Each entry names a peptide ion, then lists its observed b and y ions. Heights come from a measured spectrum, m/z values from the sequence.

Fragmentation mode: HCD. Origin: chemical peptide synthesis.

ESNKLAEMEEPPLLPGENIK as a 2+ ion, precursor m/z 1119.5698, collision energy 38
147.1128	72	y1
260.1969	54	y2
331.1248	25	b3
374.2398	84	y3
459.2198	85	b4
560.3038	74	y5
572.3038	147	b5
643.3409	67	b6
657.3566	999	y6
770.4407	131	y7
772.3835	22	b7
980.5775	75	y9
1077.6302	402	y10
1161.5093	29	b10

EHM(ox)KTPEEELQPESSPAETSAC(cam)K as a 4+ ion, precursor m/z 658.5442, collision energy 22
147.1128	11	y1
283.6338	5	y5 2+
307.1435	14	y2
378.1806	25	y3
432.2000	829	y8 2+
456.8748	75	b11 3+
465.2126	61	y4
475.7160	124	y9 2+
489.2258	25	b12 3+
519.2321	40	y10 2+
532.2400	129	b13 3+
561.2507	53	b14 3+
564.2373	31	b9 2+
566.2603	107	y5
590.2614	20	b15 3+
620.7794	92	b10 2+
632.2797	175	y12 2+
643.2868	12	b5
646.2913	34	b17 3+
684.8087	999	b11 2+
689.3055	16	b18 3+
695.3029	117	y6
696.3090	32	y13 2+
722.9880	11	b19 3+
766.3400	97	y7
797.8563	182	b13 2+
841.3723	131	b14 2+
863.3928	461	y8
884.8884	249	b15 2+
950.4247	59	y9
968.9333	33	b17 2+
1033.4546	18	b18 2+
1037.4568	150	y10
1166.4994	9	y11
1240.5514	11	b10
1263.5521	17	y12
1368.6100	21	b11

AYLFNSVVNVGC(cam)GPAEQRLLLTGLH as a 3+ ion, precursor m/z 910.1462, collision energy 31
156.0768	999	y1
214.1186	149	y4 2+
235.1077	956	b2
269.1608	181	y2
326.1823	315	y3
348.1918	437	b3
427.2299	274	y4
495.2602	70	b4
540.3140	151	y5
696.3351	61	b6
702.9016	71	y13 2+
782.9169	51	y14 2+
811.4276	406	y15 2+
860.9618	191	y16 2+
917.9833	332	y17 2+
967.5175	342	y18 2+
1017.0516	107	y19 2+
1050.6418	64	y9
1060.5676	168	y20 2+
1117.5891	116	y21 2+
1191.1233	108	y22 2+
1347.7743	66	y12
1404.7958	83	y13
1621.8479	278	y15
1720.9163	41	y16
1834.9592	59	y17

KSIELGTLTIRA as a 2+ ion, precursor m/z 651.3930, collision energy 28
216.1343	192	b2
246.1561	60	y2
329.2183	166	b3
359.2401	44	y3
458.2609	173	b4
460.2878	144	y4
472.2766	7	b9 2+
487.2875	7	y9 2+
543.8295	11	y10 2+
571.3450	270	b5
573.3719	114	y5
606.8691	136	b11 2+
628.3665	50	b6
674.4196	179	y6
729.4141	35	b7
731.4410	999	y7
842.4982	37	b8
844.5251	559	y8
943.5459	23	b9
973.5677	459	y9
1056.6299	18	b10
1086.6517	319	y10
1173.6837	576	y11